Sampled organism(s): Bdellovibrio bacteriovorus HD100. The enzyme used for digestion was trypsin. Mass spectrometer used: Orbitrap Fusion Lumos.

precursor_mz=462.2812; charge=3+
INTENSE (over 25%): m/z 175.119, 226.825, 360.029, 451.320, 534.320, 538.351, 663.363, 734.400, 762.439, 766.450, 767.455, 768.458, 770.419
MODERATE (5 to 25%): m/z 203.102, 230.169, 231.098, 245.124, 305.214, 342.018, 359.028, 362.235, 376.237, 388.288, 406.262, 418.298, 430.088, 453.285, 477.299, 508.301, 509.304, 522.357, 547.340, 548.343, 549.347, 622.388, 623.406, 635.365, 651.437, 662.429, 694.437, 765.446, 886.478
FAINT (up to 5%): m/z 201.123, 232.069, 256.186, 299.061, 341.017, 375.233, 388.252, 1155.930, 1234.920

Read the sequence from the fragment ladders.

The precursor is at m/z 462.2812, its charge is 3+, and its neutral mass is 1383.822 Da.

y ladder from the C-terminus, baseline water + proton = 19.018:
y1 451.320: +432.302 = K(+304.21)
y2 538.351: +87.031 = S
y3 651.437: +113.086 = L/I
Remainder from the last y ion to MH+: 733.39 = a stretch of undetermined residues

b ions: N-terminus first, starting mass one proton (1.007):
b1 406.262: +405.255 = T with the terminal +304.21
b2 477.299: +71.037 = A
b3 534.320: +57.021 = G
b4 663.363: +129.043 = E
b5 734.400: +71.037 = A
What is left from the last b ion to MH+ less water: 632.42 = a stretch of undetermined residues

The matched sequence, [TMTpro]-TAGEALSK[TMTpro], has a theoretical mass of 1383.822 Da. The masses do not tell L from I, so that choice is not read from the ladders.

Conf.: 99%
Peak labels: 451.320 is y1; 538.351 is y2; 651.437 is y3; 406.262 is b1; 477.299 is b2; 534.320 is b3; 663.363 is b4; 734.400 is b5; 635.365 is a4; 305.214 is whole tag